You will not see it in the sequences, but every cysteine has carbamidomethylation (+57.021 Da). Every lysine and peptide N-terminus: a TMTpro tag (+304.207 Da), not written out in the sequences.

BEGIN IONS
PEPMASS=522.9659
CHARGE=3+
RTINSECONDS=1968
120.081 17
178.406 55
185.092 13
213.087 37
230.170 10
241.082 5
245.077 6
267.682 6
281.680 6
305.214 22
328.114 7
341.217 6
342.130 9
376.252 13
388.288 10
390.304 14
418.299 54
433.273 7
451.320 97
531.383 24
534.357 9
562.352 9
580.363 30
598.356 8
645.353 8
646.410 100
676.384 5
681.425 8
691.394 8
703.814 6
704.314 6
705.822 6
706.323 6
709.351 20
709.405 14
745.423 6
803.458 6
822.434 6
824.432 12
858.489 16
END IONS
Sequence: IIDPDEEK [99%]
PTMs: only the fixed ones; Chemical formula: C57[13C]14H117N11[15N]4O23; Calculated mass: 1565.8798 Da; Error: -2.5 ppm; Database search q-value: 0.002; From protein: RING-type E3 ubiquitin-protein ligase PPIL2 (PPIL2, Q13356); Neutral mass: 1565.876 Da; Stretches of unproven order: none
What each peak is: {"185.092": "internal DP-CO", "213.087": "internal DP", "245.077": "internal DE", "281.680": "y2-H2O 2+", "305.214": "whole tag", "328.114": "internal DPD", "342.130": "internal PDE", "390.304": "a1", "418.299": "b1", "451.320": "y1", "531.383": "b2", "562.352": "y2-H2O", "580.363": "y2", "646.410": "b3", "691.394": "y3-H2O", "709.405": "y3", "824.432": "y4", "858.489": "b5"}

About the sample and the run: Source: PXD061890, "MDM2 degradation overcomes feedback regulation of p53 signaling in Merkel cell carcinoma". The sample was sourced from Homo sapiens. Enzyme: trypsin. MS/MS on Orbitrap Fusion Lumos, fragmentation by HCD.